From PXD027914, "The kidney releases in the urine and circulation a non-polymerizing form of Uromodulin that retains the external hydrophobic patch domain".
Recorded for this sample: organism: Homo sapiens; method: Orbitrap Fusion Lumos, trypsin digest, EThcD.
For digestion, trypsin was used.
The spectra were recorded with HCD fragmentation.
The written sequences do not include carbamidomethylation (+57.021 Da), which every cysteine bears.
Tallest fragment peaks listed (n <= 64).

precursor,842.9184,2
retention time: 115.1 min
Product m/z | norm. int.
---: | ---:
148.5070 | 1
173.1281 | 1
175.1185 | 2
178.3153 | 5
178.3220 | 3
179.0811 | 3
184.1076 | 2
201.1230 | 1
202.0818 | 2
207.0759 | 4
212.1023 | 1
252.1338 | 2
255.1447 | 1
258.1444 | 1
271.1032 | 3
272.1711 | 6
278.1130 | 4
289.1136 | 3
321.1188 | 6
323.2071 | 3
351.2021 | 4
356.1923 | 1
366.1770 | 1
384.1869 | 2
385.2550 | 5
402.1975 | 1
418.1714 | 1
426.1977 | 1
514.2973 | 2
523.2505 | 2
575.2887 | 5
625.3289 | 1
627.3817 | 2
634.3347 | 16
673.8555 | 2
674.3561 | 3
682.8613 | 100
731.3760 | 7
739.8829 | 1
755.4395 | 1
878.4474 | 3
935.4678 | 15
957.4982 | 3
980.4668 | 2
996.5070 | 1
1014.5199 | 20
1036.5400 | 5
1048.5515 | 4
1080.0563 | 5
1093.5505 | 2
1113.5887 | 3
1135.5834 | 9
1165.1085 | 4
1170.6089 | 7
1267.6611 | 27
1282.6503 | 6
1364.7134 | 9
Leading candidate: [Carbamyl]-YNPPGVGDSQLELPR
Match confidence: 85%
Other possibilities: none of these, probability 15%
Molecular formula: C73H113N21O25 | Intensity explained: 73% | Cleavages seen: 13 of 14 | Neutral mass: 1683.822 Da | Order taken from the database: D8-S9
Fragment matches: y1 (175.1185) | a1 (179.0811) | internal-NP-CO (184.1076) | b1 (207.0759) | internal-NP (212.1023) | internal-PPG (252.1338) | y2-NH3 (255.1447) | y2 (272.1711) | b2 (321.1188) | internal-PPGV (351.2021) | internal-NPPG (366.1770) | y3 (385.2550) | b3 (418.1714) | internal-PGVGD (426.1977) | y4 (514.2973) | internal-PPGVGD (523.2505) | y12-H2O++ (625.3289) | y5 (627.3817) | y12++ (634.3347) | y13-H2O++ (673.8555) | y13-H2O++ iso1 (674.3561) | y13++ (682.8613) | y14-NH3++ (731.3760) | y14++ (739.8829) | y6 (755.4395) | y8 (957.4982) | y9-H2O (996.5070) | y9 (1014.5199) | y10 (1113.5887) | y11 (1170.6089) | y12 (1267.6611) | y13 (1364.7134)